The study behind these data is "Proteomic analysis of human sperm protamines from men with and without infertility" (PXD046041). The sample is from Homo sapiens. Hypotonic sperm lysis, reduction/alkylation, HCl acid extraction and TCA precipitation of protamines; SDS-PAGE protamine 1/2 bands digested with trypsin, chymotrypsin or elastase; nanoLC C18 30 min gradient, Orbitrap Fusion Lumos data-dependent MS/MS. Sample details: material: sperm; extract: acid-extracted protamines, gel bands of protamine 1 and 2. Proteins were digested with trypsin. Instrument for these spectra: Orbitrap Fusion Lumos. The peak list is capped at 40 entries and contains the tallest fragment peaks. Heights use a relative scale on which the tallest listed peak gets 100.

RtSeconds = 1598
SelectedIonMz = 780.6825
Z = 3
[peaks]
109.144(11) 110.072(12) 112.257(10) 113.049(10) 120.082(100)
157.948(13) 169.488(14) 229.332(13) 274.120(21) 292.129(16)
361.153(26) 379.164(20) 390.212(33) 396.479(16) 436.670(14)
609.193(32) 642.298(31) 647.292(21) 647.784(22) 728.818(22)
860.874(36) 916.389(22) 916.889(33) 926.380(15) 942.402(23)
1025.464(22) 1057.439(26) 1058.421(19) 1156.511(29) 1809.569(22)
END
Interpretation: GSFSIQYTYHVDANDHDQSR (confidence 99%)
Mods: none; Precursor mass error: +2.3 ppm; Backbone bonds with an ion: 10 of 19; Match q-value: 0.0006; Protein's organism: Homo sapiens; Precursor neutral mass: 2339.026 Da; Stretches of unproven order: G1-F3, I5-Q6, Y7-T8, A13-D15, H16-D17, Q18-R20
Explained peaks:
y_3 390.21
y_5 642.30
y_8 942.40
y_9 1057.44
y_10 1156.51
y_11^2 647.29
y_12^2 728.82
y_14^2 860.87
b_3 292.13
b_4 379.16
y_15-17^2 916.39
b_3-18 274.12
b_4-18 361.15
H immonium 110.07
F immonium 120.08
y_15-17^2 13C 916.89